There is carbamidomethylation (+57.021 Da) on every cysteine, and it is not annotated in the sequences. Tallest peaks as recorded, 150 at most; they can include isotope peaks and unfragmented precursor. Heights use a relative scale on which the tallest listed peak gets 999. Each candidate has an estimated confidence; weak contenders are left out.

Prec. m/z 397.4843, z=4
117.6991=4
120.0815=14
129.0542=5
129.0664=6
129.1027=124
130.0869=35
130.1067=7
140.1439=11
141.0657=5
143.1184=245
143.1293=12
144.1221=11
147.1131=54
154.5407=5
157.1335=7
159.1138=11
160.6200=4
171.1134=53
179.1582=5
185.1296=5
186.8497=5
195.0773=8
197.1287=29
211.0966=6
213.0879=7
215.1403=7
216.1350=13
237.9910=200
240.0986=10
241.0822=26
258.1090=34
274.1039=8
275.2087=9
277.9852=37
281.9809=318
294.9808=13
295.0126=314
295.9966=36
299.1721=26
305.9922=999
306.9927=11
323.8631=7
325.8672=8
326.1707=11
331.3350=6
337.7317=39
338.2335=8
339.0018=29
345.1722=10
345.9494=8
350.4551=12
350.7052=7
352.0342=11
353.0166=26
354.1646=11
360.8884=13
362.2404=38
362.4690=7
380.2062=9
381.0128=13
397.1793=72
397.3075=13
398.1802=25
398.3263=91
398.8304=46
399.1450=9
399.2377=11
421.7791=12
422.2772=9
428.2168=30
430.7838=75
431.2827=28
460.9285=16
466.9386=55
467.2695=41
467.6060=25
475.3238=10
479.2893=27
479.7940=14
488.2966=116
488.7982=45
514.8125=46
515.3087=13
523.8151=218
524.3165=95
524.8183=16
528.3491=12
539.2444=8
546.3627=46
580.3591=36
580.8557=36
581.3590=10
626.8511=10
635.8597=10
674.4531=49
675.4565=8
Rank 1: GIQEIADSVKALSKK
Match probability: 99%
Modifications: none
Elemental formula: C69H123N19O23
Calculated mass: 1585.9039 Da
Intensity explained: 37%
Taxon: Homo sapiens
Order not fixed by the main ion series: G1-I2, S8-V9
What each peak is: 129.1027 (y1-H2O); 130.0869 (y1-NH3); 130.1067 (y1-H2O isotope); 143.1184 (a2); 144.1221 (a2 isotope); 147.1131 (y1); 159.1138 (y4^3+); 171.1134 (b2); 274.1039 (internal ADS); 275.2087 (y2); 299.1721 (b3); 325.8672 (y9^3+); 337.7317 (y6^2+); 338.2335 (y6^2+ isotope); 362.2404 (y3); 421.7791 (y8-H2O^2+); 422.2772 (y8-H2O^2+ isotope); 428.2168 (b4); 430.7838 (y8^2+); 431.2827 (y8^2+ isotope); 475.3238 (y4); 479.2893 (y9-H2O^2+); 479.7940 (y9-H2O^2+ isotope); 488.2966 (y9^2+); 488.7982 (y9^2+ isotope); 514.8125 (y10-H2O^2+); 523.8151 (y10^2+); 524.3165 (y10^2+ isotope); 524.8183 (y10^2+ 2nd isotope); 528.3491 (y5-H2O); 546.3627 (y5); 580.3591 (y11^2+); 580.8557 (y11^2+ isotope); 581.3590 (y11^2+ 2nd isotope); 674.4531 (y6); 675.4565 (y6 isotope)

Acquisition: Species: Homo sapiens. Peptides were generated by digestion with trypsin. Fragmentation | HCD.